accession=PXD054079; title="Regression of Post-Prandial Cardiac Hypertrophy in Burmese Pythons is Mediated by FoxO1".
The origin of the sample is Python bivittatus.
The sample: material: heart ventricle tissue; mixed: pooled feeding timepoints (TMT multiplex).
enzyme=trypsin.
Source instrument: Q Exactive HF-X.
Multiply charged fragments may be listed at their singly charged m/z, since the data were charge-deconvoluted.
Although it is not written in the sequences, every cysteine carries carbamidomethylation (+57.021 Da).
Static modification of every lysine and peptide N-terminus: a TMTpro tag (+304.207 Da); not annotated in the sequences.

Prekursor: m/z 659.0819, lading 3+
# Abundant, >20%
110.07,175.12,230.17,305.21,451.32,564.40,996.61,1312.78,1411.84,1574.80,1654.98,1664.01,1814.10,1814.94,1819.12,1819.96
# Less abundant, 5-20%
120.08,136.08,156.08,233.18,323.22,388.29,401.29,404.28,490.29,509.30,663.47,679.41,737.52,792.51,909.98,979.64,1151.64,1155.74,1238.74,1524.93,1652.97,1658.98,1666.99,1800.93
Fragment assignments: 120.08 Imm-F | 305.21 tag ion | 451.32 y1 | 490.29 y6-17^2+ | 564.40 y2 | 663.47 y3 | 737.52 b1 | 792.51 y4 | 979.64 b3 | 996.61 y6 | 1238.74 y8 | 1312.78 b6 | 1411.84 b7 | 1524.93 b8
Matches:
1. KIEGFEVLK 0.98
Calculated monoisotopic mass: 1974.2335 Da; Matched intensity: 34%; Cleavages seen: 6 of 8; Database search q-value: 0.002; Protein match: Protein phosphatase 1 regulatory subunit 7 (PPP1R7, A0A9F2QUS1); Taxon: Python bivittatus; Order taken from the database: I2-E3, G4-F5